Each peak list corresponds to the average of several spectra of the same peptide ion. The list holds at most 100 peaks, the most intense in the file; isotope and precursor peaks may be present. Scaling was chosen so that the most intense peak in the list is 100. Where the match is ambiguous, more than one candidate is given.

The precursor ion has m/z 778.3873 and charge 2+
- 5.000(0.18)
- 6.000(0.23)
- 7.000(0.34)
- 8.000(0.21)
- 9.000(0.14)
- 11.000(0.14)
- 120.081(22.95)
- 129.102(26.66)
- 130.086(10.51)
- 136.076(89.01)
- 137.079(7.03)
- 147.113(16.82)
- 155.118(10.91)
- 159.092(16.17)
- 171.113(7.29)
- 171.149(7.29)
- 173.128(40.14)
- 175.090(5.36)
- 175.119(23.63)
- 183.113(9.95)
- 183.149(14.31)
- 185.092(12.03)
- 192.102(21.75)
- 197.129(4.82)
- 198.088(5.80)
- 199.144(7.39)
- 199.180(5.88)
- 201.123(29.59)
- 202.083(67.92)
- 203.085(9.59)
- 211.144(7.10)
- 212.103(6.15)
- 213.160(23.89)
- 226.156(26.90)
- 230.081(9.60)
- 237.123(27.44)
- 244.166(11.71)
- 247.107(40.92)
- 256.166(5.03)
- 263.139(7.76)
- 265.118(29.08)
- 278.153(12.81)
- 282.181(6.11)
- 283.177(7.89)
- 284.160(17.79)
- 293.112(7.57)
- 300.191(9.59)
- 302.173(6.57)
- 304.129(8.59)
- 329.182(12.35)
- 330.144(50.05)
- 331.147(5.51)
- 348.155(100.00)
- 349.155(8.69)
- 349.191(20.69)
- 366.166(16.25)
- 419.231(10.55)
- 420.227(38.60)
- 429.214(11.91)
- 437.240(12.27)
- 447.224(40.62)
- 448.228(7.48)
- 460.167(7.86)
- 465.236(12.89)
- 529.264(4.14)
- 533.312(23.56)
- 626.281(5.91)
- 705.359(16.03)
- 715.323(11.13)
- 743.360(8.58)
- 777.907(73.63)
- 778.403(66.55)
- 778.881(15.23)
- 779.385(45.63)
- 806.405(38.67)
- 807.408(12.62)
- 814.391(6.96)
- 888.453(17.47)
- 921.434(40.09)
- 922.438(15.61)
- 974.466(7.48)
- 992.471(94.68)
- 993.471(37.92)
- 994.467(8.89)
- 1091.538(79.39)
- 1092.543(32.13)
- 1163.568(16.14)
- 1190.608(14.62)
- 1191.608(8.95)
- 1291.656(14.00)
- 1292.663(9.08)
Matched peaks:
147.11  y1+
278.15  y2+
349.19  y3+
420.23  y4+
533.31  y5+
705.36  y7+
806.41  y8+
921.43  y9+
992.47  y10+
1091.54  y11+
1190.61  y12+
1291.66  y13+
265.12  b2+
366.17  b3+
465.24  b4+
129.10  y1-H2O+
130.09  y1-NH3+
974.47  y10-H2O+
247.11  b2-H2O+
348.16  b3-H2O+
447.22  b4-H2O+
237.12  a2+
437.24  a4+
171.11  internal-VA
171.15  internal-VV-CO
173.13  internal-TV-CO
175.09  internal-AM-CO
183.11  internal-TV-H2O
199.14  internal-VV
201.12  internal-TV
203.09  internal-AM
256.17  internal-IAA
282.18  internal-TVV-H2O
284.16  internal-TTV-H2O
300.19  internal-TVV
302.17  internal-TTV
136.08  imm Y
137.08  imm Y 13C
349.16  b3-H2O+ 13C
448.23  b4-H2O+ 13C
807.41  y8+ 13C
922.44  y9+ 13C
993.47  y10+ 13C
994.47  y10+ 13C2
1092.54  y11+ 13C
1191.61  y12+ 13C
1292.66  y13+ 13C
Best match: YTTVVADTGDIAAMK, almost certain
Mods: none; Intensity explained: 62%; Cleavages seen: 12 of 14; Species: Escherichia coli

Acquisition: Taxonomy: Escherichia coli. Peptide fragmentation: HCD.